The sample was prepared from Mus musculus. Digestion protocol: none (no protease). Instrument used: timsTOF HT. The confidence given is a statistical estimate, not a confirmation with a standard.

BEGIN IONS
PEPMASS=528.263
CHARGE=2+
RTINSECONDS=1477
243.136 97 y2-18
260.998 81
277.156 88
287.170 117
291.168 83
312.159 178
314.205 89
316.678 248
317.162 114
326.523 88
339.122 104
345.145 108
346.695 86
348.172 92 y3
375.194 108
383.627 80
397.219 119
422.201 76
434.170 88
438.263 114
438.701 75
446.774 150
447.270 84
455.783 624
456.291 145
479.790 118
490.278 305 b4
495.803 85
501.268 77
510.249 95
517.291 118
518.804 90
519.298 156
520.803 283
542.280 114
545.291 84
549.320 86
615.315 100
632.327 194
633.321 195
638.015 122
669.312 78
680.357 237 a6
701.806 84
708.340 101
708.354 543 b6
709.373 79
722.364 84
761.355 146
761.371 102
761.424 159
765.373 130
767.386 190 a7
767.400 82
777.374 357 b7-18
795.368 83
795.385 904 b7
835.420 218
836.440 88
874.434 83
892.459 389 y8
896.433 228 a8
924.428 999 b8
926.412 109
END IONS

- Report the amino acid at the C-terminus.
  Leucine or isoleucine [L/I].

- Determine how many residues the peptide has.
  9 residues.

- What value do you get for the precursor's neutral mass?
  Subtract 1.00728 from the m/z and multiply the result by 2: 1054.511 Da.

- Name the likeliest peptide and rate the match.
  1. YGLRSMSEL, 0.99

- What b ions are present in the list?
  b4, b6, b7 and b8.

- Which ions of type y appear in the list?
  y3 and y8.

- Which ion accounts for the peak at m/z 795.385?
  m/z 795.385: b7, the first 7 residues (YGLRSMS), charge 1+.